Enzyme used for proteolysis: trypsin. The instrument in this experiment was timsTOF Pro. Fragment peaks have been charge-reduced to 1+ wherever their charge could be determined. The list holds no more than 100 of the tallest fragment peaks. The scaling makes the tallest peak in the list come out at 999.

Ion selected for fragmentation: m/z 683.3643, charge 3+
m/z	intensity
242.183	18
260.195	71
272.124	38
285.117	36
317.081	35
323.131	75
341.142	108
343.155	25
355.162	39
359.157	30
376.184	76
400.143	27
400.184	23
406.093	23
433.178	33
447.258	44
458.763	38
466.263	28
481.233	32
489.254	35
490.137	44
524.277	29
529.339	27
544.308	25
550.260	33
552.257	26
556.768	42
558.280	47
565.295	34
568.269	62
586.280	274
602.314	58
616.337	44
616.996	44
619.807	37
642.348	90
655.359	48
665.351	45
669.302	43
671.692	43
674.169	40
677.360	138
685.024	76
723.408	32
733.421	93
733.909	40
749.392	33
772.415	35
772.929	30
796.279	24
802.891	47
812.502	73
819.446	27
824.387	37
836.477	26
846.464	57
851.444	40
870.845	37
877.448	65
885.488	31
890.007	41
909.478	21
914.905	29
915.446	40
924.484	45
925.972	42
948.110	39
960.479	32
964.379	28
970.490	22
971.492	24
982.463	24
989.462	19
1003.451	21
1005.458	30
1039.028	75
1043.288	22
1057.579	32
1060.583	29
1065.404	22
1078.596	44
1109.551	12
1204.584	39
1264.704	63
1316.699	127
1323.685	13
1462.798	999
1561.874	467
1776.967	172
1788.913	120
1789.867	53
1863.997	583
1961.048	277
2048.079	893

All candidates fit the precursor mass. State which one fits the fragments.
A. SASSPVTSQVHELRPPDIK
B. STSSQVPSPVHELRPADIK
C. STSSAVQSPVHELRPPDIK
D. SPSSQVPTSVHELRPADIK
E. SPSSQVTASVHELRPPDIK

Option D.

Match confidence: 99%
Fragment annotation: 260.195 y2 | 272.124 b3 | 341.142 b4-H2O | 359.157 b4 | 400.184 PSSQ internal | 568.269 b6-H2O | 586.280 b6 | 677.360 parent-H2O+++ | 772.929 y14-NH3++ | 812.502 y7 | 836.477 y15-H2O++ | 970.490 b10 | 971.492 b10 isotope | 1060.583 y9-H2O | 1078.596 y9 | 1264.704 y11 | 1462.798 y13 | 1561.874 y14 | 1776.967 y16 | 1788.913 b17 | 1863.997 y17 | 1961.048 y18 | 2048.079 parent